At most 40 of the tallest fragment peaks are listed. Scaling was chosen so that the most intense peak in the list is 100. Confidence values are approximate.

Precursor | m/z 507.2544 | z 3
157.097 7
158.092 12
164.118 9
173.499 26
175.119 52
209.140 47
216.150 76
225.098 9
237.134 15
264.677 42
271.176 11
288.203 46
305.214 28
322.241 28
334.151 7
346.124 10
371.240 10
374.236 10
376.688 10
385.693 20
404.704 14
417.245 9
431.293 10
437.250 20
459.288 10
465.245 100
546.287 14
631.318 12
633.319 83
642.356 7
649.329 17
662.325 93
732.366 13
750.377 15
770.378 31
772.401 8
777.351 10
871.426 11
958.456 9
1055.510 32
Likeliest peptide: (tmtpro)-C(cam)PSTHSEELR
Assignment confidence: almost certain
Competing matches: none in contention
PTMs: a TMTpro tag on the N-terminus and carbamidomethylation on C1
Chemical formula: C56[13C]7H103N17[15N]2O22S
Monoisotopic mass: 1518.7421 Da
Mass error: -0.5 ppm
Cleavages seen: 9 of 9
Protein match: Glutamate--cysteine ligase regulatory subunit (Gclm, P48508)
Location: 35-44
Neutral mass: 1518.741 Da
Peak labels:
y1-NH3	158.092
y1	175.119
int HS	225.098
y2-NH3	271.176
y2	288.203
whole tag	305.214
int SEE	346.124
y6-H2O++	376.688
y6++	385.693
y3	417.245
a1	437.250
b1	465.245
y4	546.287
b3-H2O	631.318
y5	633.319
b3	649.329
b4-H2O	732.366
b4	750.377
y6	770.378
y7	871.426
y8	958.456
y9	1055.510

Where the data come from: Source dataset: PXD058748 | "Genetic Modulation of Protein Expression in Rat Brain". The sample was obtained from Rattus norvegicus. Sample details: material: whole brain. The digest was prepared with trypsin. The measurements used Orbitrap Fusion as the mass spectrometer and HCD for fragmentation.